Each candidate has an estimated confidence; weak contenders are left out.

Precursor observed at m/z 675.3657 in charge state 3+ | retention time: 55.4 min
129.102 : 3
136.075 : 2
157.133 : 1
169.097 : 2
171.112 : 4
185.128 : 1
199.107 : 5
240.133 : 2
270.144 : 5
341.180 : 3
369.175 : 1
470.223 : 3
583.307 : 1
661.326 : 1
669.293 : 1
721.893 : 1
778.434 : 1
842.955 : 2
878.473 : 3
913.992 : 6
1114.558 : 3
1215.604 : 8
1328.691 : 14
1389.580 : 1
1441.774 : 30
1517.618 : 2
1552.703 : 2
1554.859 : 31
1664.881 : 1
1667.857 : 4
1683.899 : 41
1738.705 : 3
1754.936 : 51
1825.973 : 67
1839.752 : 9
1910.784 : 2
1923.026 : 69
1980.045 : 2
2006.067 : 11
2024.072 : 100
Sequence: TPAAEILLTPAREERPPY
Certainty: 99%
Other contenders: none
Modifications: none | Chemical formula: C91H146N24O28 | Monoisotopic mass: 2023.0738 Da | Bond coverage: 10 of 17 | Species: Bos taurus | Measured neutral mass: 2023.075 Da
Peak assignments: 661.326 y5, 1114.558 y9, 1215.604 y10, 1328.691 y11, 1441.774 y12, 1554.859 y13, 1683.899 y14, 1754.936 y15, 1825.973 y16, 1923.026 y17, 199.107 b2, 270.144 b3, 341.180 b4, 470.223 b5, 583.307 b6, 171.112 a2, 2024.072 precursor, 169.097 int. PA, 240.133 int. PAA, 369.175 int. PAAE, 136.075 Y immonium

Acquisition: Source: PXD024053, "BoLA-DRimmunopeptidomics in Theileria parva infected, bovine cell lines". The specimen is from Bos taurus. Sample preparation did not include digestion with a protease.